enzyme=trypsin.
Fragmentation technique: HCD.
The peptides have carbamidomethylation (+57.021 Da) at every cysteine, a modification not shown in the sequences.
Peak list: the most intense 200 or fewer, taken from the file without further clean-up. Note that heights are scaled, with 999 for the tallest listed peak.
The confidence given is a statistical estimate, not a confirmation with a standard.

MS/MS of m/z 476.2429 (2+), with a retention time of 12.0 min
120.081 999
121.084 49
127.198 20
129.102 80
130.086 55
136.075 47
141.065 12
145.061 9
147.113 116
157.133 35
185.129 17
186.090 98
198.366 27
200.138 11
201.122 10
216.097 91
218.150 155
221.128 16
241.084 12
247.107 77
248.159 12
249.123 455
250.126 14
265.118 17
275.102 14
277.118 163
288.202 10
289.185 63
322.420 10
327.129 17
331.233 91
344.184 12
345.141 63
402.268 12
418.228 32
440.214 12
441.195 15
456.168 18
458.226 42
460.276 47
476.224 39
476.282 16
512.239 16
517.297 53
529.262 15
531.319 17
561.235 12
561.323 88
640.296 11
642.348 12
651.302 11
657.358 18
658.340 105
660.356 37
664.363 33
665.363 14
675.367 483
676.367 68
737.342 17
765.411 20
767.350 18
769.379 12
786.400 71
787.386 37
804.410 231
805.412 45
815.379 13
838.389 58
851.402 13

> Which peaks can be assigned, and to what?
* 147.113 = y1 +K
* 218.150 = y2 +A
* 331.233 = y3 +L
* 460.276 = y4 +E
* 561.323 = y5 +T
* 675.367 = y6 +N
* 804.410 = y7 +E
* 277.118 = b2 +FE
* 129.102 = y1-H2O
* 130.086 = y1-NH3
* 200.138 = y2-H2O
* 201.122 = y2-NH3
* 657.358 = y6-H2O
* 658.340 = y6-NH3
* 786.400 = y7-H2O
* 787.386 = y7-NH3
* 249.123 = a2
* 157.133 = internal LA-CO
* 185.129 = internal LA
* 216.097 = internal NT
* 327.129 = internal ENT-H2O
* 344.184 = internal TEL
* 345.141 = internal ENT
* 458.226 = internal NTEL
* 120.081 = immonium F
* 121.084 = immonium F iso1
* 250.126 = a2 iso1
* 676.367 = y6 iso1
* 805.412 = y7 iso1

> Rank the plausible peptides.
1. FENTELAK: 99%
Probable co-eluting peptide: ANTFVAEAK, charge 2, m/z 475.75; its peaks: y4 418.228, y5 517.297, y6 664.363, y7 765.411